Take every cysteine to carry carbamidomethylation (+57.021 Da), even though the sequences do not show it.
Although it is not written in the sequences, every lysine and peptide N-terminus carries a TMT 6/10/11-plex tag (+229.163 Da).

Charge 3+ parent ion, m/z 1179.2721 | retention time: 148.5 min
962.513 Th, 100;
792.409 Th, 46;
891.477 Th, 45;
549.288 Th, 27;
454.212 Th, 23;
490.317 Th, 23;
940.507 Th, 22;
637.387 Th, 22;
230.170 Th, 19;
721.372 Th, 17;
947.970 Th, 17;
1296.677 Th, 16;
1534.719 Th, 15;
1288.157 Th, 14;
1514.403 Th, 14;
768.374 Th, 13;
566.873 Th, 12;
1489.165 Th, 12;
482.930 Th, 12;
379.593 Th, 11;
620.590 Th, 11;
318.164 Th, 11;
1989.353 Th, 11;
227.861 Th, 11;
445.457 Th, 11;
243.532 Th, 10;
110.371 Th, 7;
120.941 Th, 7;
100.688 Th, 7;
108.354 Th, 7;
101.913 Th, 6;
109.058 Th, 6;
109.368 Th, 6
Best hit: FGDATAVAPPVCLLPNSHYEQVMTAFGGK
Confidence: 90%
Theoretical neutral mass: 3534.8045 Da
Share of listed intensity explained: 64%
Bonds covered: 10 of 28
Species: Felis catus
Residues whose order the peaks leave open: F1-D3, A4-T5, P9-L14, P15-Y19, E20-V22, M23-A25, G27-K29
Peak identities: 230.170 cleaved tag, 454.212 internal-PPVC, 490.317 y3, 549.288 b3, 637.387 y4, 721.372 b5, 792.409 b6, 891.477 b7, 940.507 y7, 947.970 y15^2, 962.513 b8, 1296.677 y10

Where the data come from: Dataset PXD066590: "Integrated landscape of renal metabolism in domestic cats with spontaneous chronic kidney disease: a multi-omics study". The sample originates from Felis catus. Experimental condition: material: kidney medulla. The digest was prepared with trypsin. The data come from Orbitrap Fusion Lumos.